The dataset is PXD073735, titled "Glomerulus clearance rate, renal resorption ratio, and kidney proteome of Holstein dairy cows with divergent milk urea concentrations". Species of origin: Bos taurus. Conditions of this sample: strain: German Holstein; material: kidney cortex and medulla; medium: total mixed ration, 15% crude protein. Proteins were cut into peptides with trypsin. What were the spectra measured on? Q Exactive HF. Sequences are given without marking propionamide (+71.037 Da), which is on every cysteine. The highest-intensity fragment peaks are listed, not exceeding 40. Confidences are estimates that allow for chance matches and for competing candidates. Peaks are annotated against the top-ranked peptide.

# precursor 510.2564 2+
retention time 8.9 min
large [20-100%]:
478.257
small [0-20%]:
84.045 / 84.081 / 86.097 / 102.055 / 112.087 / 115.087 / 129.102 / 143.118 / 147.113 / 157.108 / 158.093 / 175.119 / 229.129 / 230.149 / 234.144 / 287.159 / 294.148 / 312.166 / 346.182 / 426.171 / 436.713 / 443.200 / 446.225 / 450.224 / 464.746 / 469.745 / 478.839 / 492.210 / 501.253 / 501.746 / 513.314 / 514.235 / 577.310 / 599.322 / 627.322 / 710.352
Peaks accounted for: 86.097 is imm. L/I | 112.087 is imm. R-NH3 | 157.108 is y1-H2O | 158.093 is y1-NH3 | 175.119 is y1 | 229.129 is y2-NH3 | 426.171 is b4-NH3 | 443.200 is b4 | 478.257 is precursor-CH4SO++ | 501.253 is precursor-H2O++ | 501.746 is precursor-NH3++ | 513.314 is y5-CH4SO | 514.235 is b5 | 577.310 is y5 | 599.322 is a6 | 627.322 is b6
Top hit: RGNDAIM(ox)AR
Assignment confidence: confident, 99%
Competing matches: none
Precursor error: +0.4 ppm; Backbone bonds with an ion: 4 of 8; From protein: Cytoplasmic aconitate hydratase (ACO1, Q0VCU1); Precursor neutral mass: 1018.498 Da